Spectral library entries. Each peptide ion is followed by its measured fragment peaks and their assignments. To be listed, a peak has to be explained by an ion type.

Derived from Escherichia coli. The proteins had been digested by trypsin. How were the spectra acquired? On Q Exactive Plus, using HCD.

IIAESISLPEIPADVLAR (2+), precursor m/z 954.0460
175.118 20 y1
185.128 20 int(IA)
199.180 49 a2
201.087 28 int(AE)
227.174 57 b2
246.155 11 y2
270.108 29 int(AES-18)
288.118 32 int(AES)
296.196 90 int(ISL-18)
298.212 41 b3
314.170 39 int(IAE)
314.207 21 int(ISL)
359.239 17 y3
383.191 70 int(PADV)
401.200 31 int(IAES)
458.307 74 y4
486.291 13 a5
514.283 66 b5
599.374 11 a6
609.359 58 b6-18
627.370 27 b6
696.391 89 b7-18
714.398 32 b7
741.422 155 y7
809.475 23 b8-18
827.487 11 b8
854.507 49 y8
983.554 15 y9
1063.572 12 y10-17
1064.575 12 y10-17 13C
1080.601 999 y10
1193.685 96 y11
1280.718 235 y12
1393.799 41 y13
1480.830 45 y14
1609.884 12 y15
1680.913 14 y16
Probability: 0.99

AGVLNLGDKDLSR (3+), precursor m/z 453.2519
72.081 999 imm(V)
84.081 64 imm(K-17)
86.097 762 imm(L/I)
87.056 51 imm(N)
88.040 27 imm(D)
101.071 118 a2
129.066 115 b2
129.102 235 int(GV-28)
143.118 117 int(LG-28)
157.097 28 int(GV)
171.113 23 int(LG)
173.128 17 int(LS-28)
175.119 77 y1
183.113 107 int(LS-18)
185.165 102 int(VL-28)
200.139 256 a3
201.124 18 int(LS)
213.160 45 int(VL)
228.134 364 b3
262.151 23 y2
270.182 13 int(GVL)
327.202 57 int(VLN)
375.237 97 y3
395.706 101 y7^2+
490.261 66 y4
500.755 75 y9-17^2+
509.271 236 y9^2+
565.811 337 y10^2+
615.349 46 y11^2+
618.356 73 y5
643.853 109 y12^2+
790.405 25 y7
Probability: 0.99

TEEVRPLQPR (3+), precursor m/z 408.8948
70.066 151 imm(P)
72.081 136 imm(V)
74.061 392 a1
84.045 249 imm(E-18)
86.097 999 imm(L/I)
101.071 52 imm(Q)
102.055 142 imm(E)
112.087 57 imm(R-17)
175.119 103 y1
203.103 412 a2
213.087 50 b2-18
231.098 126 b2
255.145 66 y2-17
259.093 13 int(EE)
272.172 76 y2
305.687 52 y5^2+
375.228 12 y6-17^2+
383.737 47 y6^2+
400.227 18 y3
424.759 17 y7-17^2+
433.272 277 y7^2+
488.788 113 y8-18^2+
497.794 379 y8^2+
553.310 14 y9-18^2+
562.316 128 y9^2+
610.367 23 y5
Probability: 0.99